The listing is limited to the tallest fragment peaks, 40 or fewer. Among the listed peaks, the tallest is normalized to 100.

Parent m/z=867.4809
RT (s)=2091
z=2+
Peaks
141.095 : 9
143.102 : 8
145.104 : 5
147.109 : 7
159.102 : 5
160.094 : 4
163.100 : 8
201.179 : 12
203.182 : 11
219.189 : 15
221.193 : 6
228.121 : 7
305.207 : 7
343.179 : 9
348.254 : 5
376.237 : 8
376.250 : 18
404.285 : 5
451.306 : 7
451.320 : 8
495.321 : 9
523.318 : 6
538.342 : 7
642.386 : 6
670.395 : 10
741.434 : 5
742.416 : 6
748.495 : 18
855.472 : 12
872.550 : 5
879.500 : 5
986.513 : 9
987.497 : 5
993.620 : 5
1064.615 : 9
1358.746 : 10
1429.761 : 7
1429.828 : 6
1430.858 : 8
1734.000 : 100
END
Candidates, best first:
* (itraq8)-AFFANMPLSK(itraq8) (confident)
Chemical formula: C67[13C]14H128N18[15N]2O19S; Calculated mass: 1732.9796 Da; Mass error: -18.6 ppm; Explained intensity: 56%; Bonds covered: 8 of 9
Fragment ions: 348.25 = a1, 376.25 = b1, 451.32 = y1, 495.32 = a2, 523.32 = b2, 538.34 = y2, 642.39 = a3, 670.40 = b3, 741.43 = b4, 748.50 = y4, 855.47 = b5, 986.51 = b6, 1064.62 = y7, 1358.75 = y9, 1734.00 = prec

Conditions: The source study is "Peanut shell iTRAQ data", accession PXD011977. The origin of the sample is Arachis hypogaea. The sample: run type: fraction series; material: shell; extract: high-pH reversed-phase peptide fraction; itraq channels: mixed treatment conditions. Protease for the digest: trypsin. The spectra were recorded on TripleTOF 5600.